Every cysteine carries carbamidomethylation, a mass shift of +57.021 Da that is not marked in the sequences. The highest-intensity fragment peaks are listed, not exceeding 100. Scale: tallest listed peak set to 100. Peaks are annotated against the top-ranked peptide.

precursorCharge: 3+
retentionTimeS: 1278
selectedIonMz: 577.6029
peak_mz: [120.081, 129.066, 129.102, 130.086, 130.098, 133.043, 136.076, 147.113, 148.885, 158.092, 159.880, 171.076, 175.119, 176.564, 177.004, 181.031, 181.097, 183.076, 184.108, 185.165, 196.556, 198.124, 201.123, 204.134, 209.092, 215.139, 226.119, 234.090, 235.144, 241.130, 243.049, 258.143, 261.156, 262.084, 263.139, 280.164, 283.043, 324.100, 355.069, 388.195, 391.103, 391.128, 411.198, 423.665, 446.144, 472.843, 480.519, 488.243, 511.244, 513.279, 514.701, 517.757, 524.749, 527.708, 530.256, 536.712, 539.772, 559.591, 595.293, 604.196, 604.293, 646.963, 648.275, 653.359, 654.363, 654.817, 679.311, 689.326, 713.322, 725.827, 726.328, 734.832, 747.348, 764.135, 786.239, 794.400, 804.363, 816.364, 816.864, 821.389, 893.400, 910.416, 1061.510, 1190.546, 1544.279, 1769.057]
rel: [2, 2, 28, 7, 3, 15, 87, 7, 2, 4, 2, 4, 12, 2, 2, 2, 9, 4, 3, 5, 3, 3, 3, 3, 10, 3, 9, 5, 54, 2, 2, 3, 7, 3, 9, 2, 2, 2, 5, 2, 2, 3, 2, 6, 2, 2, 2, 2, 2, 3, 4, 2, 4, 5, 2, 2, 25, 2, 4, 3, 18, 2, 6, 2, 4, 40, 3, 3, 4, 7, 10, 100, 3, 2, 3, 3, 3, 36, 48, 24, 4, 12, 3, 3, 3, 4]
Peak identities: 175.12 (y1 +R) | 821.39 (y7) | 411.20 (y7^2+) | 539.77 (y9^2+ +TR) | 604.29 (y10^2+ +E) | 654.82 (y11^2+ +T) | 734.83 (y12^2+ +C) | 816.36 (y13^2+ +Y) | 263.14 (b2 +VY) | 158.09 (y1-17) | 804.36 (y7-17) | 1061.51 (y9-17) | 1190.55 (y10-17) | 595.29 (y10-18^2+) | 725.83 (y12-18^2+) | 726.33 (b12-18^2+) | 235.14 (a2) | 234.09 (internal-CT-28) | 262.08 (internal-CT) | 324.10 (internal-YC) | 391.13 (internal-CTE) | 488.24 (internal-TETR) | 133.04 (imm. C(cam)) | 136.08 (imm. Y) | 816.86 (y13^2+ isotope)
What it could be:
* VYCTETRPYNQGSR (firm)
Share of listed intensity explained: 68%
Bond coverage: 7 of 13
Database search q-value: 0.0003
Taxon: Sparus aurata
Neutral mass: 1729.787 Da
Residues whose order the peaks leave open: T6-R7, P8-S13

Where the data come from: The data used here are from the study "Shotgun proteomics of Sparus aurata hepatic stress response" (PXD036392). In terms of species, the sample is from Sparus aurata. Conditions of this sample: material: liver; trial: net handling; time: 45 days. Peptides were generated by digestion with trypsin. Instrument of acquisition: Q Exactive.